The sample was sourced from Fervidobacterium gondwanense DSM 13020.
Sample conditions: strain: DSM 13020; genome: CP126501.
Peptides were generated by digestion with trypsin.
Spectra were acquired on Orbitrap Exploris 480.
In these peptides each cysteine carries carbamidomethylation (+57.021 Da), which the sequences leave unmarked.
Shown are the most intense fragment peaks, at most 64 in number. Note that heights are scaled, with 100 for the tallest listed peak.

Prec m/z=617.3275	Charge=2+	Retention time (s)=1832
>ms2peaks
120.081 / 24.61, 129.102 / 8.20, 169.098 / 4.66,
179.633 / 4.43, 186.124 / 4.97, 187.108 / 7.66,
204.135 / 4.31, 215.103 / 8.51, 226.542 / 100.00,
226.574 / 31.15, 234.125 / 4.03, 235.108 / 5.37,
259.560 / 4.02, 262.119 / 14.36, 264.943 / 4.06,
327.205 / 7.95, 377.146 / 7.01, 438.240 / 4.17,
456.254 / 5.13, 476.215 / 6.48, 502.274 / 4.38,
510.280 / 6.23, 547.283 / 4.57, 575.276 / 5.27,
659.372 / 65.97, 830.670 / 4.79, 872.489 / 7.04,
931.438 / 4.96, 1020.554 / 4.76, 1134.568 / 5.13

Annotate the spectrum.
120.081 = immonium F | 129.102 = y1-H2O | 186.124 = y2-H2O | 187.108 = a2 | 204.135 = y2 | 215.103 = b2 | 327.205 = internal-PTK | 377.146 = internal-DFN | 476.215 = b4 | 510.280 = y9^2 | 575.276 = b5 | 659.372 = y6 | 872.489 = y8 | 1134.568 = y10

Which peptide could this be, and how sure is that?
VDFNVPTKEGK 0.99